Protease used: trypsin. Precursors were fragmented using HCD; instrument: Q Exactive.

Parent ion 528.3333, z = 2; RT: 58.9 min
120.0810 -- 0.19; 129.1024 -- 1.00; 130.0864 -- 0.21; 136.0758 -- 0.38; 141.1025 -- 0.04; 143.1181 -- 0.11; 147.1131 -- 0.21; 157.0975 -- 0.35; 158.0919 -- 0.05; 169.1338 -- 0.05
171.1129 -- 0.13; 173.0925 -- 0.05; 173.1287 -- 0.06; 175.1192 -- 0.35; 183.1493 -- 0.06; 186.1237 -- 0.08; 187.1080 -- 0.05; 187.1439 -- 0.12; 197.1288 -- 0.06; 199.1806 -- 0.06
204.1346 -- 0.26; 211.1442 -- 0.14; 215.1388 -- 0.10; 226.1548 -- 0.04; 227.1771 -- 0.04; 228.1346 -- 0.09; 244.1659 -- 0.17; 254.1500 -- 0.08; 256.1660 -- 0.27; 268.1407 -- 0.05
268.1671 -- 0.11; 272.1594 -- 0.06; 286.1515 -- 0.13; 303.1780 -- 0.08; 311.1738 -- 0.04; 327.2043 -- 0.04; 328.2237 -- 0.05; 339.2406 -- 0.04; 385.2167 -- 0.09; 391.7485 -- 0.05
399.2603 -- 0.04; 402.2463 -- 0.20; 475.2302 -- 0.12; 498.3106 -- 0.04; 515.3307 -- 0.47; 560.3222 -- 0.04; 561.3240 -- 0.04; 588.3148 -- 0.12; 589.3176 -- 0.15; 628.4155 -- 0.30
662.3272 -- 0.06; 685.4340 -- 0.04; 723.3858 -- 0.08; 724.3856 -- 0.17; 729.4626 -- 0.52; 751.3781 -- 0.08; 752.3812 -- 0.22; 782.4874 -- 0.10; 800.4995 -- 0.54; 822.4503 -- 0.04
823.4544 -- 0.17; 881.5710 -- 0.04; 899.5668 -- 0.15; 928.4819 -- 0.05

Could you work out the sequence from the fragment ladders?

Neutral precursor mass: 1054.652 Da, from m/z 528.3333 at charge 2+.

y series from the C-terminal end, starting value H2O + H+ (19.018):
y1 175.1192: +156.1014 = R
y2 303.1780: +128.0588 = Q
y3 402.2463: +99.0683 = V
y4 515.3307: +113.0844 = L/I
y5 628.4155: +113.0848 = L/I
y6 729.4626: +101.0471 = T
y7 800.4995: +71.0369 = A
y8 899.5668: +99.0673 = V
Difference between MH+ and the last y ion: 156.09 = a gap, perhaps R, or G + V

The b series goes from the N-terminus, and its starting value is a proton (1.007):
b 157.0975: +156.0902 = a gap, perhaps R, or G + V
b 256.1660: +99.0685 = V
b 327.2043: +71.0383 = A

Putting the steps together: (156.0902 Da)VATLLVQR. This is not a full sequence. L = Leu or Ile.

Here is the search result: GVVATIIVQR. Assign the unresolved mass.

156.0902 = GV (calculated 156.090)
Its calculated mass is 1054.650 Da, and the precursor gives 1054.652.

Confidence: high
Annotation:
129.1024,a2
800.4995,y7
729.4626,y6
515.3307,y4
157.0975,b2
175.1192,y1
628.4155,y5
256.1660,b3
402.2463,y3
899.5668,y8
286.1515,y2-NH3
171.1129,int(VA)
187.1439,int(TI-CO)
143.1181,int(VA-CO)
215.1388,int(TI)
782.4874,y7-H2O
385.2167,y3-NH3
228.1346,int(VQ)
254.1500,int(VAT-H2O)
303.1780,y2
199.1806,int(II-CO)
272.1594,int(VAT)
197.1288,int(TI-H2O)
328.2237,int(TII)
158.0919,y1-NH3
173.0925,int(AT)
391.7485,y7-H2O 2+
399.2603,int(ATII)
227.1771,int(II)
327.2043,b4